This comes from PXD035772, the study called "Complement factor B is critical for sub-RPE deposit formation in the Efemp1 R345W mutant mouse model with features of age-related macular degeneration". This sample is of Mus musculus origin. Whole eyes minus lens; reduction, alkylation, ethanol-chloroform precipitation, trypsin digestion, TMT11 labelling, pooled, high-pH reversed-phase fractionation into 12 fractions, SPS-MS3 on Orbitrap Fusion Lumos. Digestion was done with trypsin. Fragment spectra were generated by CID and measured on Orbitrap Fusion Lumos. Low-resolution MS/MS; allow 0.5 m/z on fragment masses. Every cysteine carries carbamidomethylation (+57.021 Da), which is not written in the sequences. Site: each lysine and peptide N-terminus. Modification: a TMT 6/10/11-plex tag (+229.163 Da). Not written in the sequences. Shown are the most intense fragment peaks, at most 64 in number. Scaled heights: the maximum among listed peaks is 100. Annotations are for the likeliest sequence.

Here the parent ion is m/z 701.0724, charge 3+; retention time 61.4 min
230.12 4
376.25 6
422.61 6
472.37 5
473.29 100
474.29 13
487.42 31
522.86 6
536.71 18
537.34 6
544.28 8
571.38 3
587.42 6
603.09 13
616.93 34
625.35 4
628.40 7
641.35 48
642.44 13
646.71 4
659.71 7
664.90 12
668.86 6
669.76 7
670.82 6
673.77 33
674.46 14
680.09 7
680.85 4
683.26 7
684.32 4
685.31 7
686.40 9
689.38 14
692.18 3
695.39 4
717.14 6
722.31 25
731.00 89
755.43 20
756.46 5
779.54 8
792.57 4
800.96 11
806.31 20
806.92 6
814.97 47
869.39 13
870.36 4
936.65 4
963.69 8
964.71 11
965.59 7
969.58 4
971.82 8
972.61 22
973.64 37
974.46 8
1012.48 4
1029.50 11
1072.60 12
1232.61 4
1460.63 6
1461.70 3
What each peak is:
376.25,y1 +K
473.29,y2 +P
544.28,y3 +A
641.35,y4 +P
755.43,y6 +GG
869.39,y7 +N
1029.50,y8 +C
680.09,y11 2+ +TEV
587.42,b1 +K
686.40,b2 +V
973.64,b5 +GTE
487.42,b5 2+
1072.60,b6 +V
536.71,b6 2+
1232.61,b7 +C
616.93,b7 2+
673.77,b8 2+ +N
1460.63,b10 +GG
731.00,b10 2+
779.54,b11 2+ +P
814.97,b12 2+ +A
1012.48,y8-NH3
664.90,b8-H2O 2+
722.31,b10-NH3 2+ or b10-H2O 2+
806.31,b12-H2O 2+ or b12-NH3 2+
474.29,y2 13C
642.44,y4 13C
756.46,y6 13C
870.36,y7 13C
974.46,b5 13C
1461.70,b10 13C
Rank 1: KVGTEVCNGGPAPK (almost certain, 99%)
Modified residues: only the fixed ones | Calculated monoisotopic mass: 2100.1970 Da | Error: -0.8 ppm | Explained intensity: 74% | Organism: Mus musculus | Measured neutral mass: 2100.195 Da